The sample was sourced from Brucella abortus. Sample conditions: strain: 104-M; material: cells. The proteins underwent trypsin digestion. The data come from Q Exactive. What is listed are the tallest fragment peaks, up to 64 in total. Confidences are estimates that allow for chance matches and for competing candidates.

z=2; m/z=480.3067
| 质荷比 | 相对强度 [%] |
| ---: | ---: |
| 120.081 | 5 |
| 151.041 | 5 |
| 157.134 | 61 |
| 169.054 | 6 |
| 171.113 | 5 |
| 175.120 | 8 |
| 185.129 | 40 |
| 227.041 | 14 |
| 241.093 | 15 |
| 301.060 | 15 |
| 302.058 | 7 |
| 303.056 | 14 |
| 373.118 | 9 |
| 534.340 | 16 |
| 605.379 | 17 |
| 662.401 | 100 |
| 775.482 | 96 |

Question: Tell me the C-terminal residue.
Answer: It is arginine (R).

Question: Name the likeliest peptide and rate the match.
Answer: ALLGAFLVR (99%)

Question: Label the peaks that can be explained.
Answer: 175.120 (y1), 534.340 (y4), 605.379 (y5), 662.401 (y6), 775.482 (y7), 185.129 (b2), 157.134 (a2), 171.113 (internal LG), 120.081 (Imm-F)

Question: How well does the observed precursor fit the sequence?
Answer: m/z calculated: 480.3055. Resulting error: +2.6 ppm.

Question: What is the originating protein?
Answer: histidine kinase (ntrY, Q57D22), residues 214 to 222.

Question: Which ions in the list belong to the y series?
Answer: y1, y4, y5, y6 and y7.